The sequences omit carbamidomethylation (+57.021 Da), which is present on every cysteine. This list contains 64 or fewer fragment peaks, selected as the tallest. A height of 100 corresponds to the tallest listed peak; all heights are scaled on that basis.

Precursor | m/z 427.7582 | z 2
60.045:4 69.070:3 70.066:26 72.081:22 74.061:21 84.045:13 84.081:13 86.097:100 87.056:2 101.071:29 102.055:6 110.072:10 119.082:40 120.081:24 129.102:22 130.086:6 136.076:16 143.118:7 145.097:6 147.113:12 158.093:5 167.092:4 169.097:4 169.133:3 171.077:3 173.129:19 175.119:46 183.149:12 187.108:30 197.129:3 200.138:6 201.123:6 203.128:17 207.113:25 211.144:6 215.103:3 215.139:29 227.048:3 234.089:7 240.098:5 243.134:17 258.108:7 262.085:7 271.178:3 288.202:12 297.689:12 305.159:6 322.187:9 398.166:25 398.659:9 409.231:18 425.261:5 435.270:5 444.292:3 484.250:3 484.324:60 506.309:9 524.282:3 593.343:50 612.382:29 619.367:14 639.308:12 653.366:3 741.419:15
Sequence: IEQPVIR
Confidence: 95%
Modifications: none
Molecular formula: C38H67N11O11
Calculated mass: 853.5022 Da
Share of listed intensity explained: 43%
Cleavages seen: 5 of 6
Cleavage: one end was not made by the enzyme
Identified fragments: 175.119 y1, 288.202 y2, 484.324 y4, 612.382 y5, 741.419 y6, 243.134 b2, 158.093 y1-NH3, 271.178 y2-NH3, 215.139 a2, 70.066 P immonium, 72.081 V immonium, 84.045 E-H2O immonium, 86.097 L/I immonium, 101.071 Q immonium, 102.055 E immonium

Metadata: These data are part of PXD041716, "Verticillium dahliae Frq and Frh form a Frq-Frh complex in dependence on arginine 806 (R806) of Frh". Sample species: Verticillium dahliae JR2. The sample: strain: JR2; material: mycelium; medium: simulated xylem medium; time: 2 days; extract: GFP pull-down eluate. Digestion: trypsin. Instrument = Q Exactive HF. Multiply charged fragments may be listed at their singly charged m/z, since the data were charge-deconvoluted.